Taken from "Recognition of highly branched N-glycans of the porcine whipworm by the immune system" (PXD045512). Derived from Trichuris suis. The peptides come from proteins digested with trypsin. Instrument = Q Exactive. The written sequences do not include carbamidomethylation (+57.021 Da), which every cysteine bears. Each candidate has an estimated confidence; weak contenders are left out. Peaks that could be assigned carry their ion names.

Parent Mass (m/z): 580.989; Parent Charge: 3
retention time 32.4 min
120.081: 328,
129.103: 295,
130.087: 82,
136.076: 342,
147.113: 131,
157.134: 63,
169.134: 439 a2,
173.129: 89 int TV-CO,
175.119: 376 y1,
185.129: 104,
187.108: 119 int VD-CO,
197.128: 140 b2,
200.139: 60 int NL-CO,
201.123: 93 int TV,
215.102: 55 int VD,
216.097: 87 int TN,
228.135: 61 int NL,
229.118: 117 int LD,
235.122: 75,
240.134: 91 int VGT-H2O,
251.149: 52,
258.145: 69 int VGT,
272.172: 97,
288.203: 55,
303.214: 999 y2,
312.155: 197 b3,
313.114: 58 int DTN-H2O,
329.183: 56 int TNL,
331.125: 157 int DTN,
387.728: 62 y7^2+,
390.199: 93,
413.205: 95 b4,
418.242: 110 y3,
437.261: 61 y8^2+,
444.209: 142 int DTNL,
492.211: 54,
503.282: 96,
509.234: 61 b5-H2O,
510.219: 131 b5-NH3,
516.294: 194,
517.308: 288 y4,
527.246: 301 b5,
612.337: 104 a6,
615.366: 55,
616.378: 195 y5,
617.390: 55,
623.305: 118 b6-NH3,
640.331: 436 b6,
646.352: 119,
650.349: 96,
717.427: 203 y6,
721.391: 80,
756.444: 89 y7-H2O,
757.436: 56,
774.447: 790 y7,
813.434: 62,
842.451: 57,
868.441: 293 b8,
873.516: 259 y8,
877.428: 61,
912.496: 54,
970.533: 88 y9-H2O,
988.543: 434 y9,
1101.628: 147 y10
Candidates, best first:
1. PVDTNLLDVGTVVDKR (99%)
Formula: C75H129N21O26 | Bond coverage: 14 of 15 | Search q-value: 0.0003 | From protein: Protein kinase domain-containing protein (M513_07635, A0A085N8F3) | Protein's organism: Trichuris suis | Neutral mass: 1739.945 Da